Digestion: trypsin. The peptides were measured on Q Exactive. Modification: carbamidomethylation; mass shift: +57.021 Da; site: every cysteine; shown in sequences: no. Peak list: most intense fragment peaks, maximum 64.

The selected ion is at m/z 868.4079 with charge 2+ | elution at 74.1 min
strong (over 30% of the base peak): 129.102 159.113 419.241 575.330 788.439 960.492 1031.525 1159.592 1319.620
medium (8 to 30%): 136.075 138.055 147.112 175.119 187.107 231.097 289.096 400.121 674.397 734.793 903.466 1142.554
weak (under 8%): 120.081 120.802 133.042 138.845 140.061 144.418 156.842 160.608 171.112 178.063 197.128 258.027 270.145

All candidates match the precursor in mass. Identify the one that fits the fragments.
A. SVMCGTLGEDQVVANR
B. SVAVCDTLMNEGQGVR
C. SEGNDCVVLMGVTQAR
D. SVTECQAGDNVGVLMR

D

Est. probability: 99%
Labelled peaks: 133.042 (imm. C(cam)); 159.113 (a2); 175.119 (y1); 187.107 (b2); 231.097 (TE internal); 270.145 (b3-H2O); 289.096 (CQ internal); 419.241 (y3); 575.330 (y5); 674.397 (y6); 788.439 (y7); 903.466 (y8); 960.492 (y9); 1031.525 (y10); 1142.554 (y11-NH3); 1159.592 (y11); 1319.620 (y12)